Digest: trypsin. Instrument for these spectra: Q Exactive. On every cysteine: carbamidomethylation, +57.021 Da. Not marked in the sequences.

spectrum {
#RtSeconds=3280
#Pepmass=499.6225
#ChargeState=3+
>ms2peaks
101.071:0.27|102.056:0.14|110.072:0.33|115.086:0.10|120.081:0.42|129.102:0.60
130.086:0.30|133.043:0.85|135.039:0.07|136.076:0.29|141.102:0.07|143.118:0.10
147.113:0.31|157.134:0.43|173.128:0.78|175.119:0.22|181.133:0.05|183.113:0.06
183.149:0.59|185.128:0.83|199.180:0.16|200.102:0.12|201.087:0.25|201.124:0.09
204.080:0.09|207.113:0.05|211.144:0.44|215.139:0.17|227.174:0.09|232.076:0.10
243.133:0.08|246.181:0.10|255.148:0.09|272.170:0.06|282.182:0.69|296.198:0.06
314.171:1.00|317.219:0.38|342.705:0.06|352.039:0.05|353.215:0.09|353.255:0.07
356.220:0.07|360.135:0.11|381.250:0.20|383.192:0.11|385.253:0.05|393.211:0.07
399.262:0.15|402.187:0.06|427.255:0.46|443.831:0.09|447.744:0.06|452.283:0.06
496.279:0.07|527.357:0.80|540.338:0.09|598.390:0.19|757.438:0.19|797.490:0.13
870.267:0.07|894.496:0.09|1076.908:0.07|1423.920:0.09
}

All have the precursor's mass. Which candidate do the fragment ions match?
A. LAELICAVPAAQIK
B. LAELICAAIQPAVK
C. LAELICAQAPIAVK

LAELICAQAPIAVK, choice C.

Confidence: very high
Fragment matches: y(1) = 147.113 | y(2) = 246.181 | y(3) = 317.219 | y(5) = 527.357 | y(6) = 598.390 | y(8) = 797.490 | b(2) = 185.128 | b(3) = 314.171 | b(4) = 427.255 | b(5) = 540.338 | y(1)-H2O = 129.102 | y(1)-NH3 = 130.086 | a(2) = 157.134 | a(4) = 399.262 | internal API = 282.182 | internal APIA = 353.215 | internal ELI = 356.220 | internal CAQ = 360.135 | internal PIAV = 381.250 | immonium Q = 101.071 | immonium E = 102.056 | immonium C(cam) = 133.043